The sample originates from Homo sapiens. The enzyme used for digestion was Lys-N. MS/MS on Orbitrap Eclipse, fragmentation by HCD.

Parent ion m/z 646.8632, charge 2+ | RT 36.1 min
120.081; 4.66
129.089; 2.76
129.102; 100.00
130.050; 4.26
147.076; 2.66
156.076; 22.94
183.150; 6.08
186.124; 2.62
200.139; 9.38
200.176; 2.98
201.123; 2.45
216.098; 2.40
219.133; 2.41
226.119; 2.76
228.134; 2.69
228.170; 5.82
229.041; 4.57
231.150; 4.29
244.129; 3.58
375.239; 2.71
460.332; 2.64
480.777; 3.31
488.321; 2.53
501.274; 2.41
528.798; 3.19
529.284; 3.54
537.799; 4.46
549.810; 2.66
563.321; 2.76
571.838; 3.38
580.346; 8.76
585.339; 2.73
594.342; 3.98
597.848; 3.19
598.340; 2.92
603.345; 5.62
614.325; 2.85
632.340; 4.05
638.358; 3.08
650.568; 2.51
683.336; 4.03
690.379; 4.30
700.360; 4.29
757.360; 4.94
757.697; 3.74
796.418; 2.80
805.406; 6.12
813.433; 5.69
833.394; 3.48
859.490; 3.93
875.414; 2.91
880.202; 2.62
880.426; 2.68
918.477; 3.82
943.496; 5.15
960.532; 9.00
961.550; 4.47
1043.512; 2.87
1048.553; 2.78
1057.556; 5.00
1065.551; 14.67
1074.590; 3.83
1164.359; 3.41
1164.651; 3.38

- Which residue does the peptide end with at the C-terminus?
  S (serine).

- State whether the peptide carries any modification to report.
  No modification to report.

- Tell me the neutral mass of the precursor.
  1291.712 Da [(m/z − 1.00728) × 2].

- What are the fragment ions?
  - y2 +LS, 219.13
- y6, 690.38
- y7 +D, 805.41
- y8 +I, 918.48
- y9 +F, 1065.55
- b2 +KV, 228.17
- b3 +F, 375.24
- b4 +I, 488.32
- b5 +D, 603.35
- b7 +KQ, 859.49
- b8^2 +T, 480.78
- b9 +N, 1074.59
- b9^2, 537.80
- b10^2 +L, 594.34
- y2-H2O, 201.12
- b5-H2O, 585.34
- b9-NH3, 1057.56
- b9-H2O^2, 528.80
- b9-NH3^2, 529.28
- a2, 200.18
- parent-NH3^2, 638.36
- imm F, 120.08

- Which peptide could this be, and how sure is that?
  KVFIDKQTNLS
Chance of being right: 99%

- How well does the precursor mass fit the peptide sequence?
  Theoretical m/z = 646.8641, thus error = -1.4 ppm.

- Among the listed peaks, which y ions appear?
  y2, y6, y7, y8 and y9.